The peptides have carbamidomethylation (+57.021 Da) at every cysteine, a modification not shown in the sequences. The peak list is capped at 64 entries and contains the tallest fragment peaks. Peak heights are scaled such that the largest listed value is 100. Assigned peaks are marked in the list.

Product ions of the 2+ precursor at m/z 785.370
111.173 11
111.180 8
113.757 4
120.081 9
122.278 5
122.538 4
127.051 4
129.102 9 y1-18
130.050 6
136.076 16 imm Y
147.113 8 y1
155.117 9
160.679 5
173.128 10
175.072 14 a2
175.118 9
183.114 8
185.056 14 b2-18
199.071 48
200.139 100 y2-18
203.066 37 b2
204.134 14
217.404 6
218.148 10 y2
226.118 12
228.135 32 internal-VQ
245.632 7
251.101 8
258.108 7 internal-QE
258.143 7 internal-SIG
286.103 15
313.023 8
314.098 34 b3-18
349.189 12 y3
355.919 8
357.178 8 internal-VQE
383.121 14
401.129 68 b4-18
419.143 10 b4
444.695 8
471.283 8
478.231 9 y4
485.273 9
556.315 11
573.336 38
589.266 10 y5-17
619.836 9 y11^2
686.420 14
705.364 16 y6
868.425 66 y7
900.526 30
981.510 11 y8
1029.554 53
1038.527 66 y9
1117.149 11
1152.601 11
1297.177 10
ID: DSESIGIYVQEMAK, probability 90%
Chemical formula: C67H108N16O25S | Intensity explained: 57% | Cleavages seen: 11 of 13 | Stretches of unproven order: D1-S2, V9-Q10

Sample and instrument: The sample was obtained from Homo sapiens. Acquired with HCD fragmentation.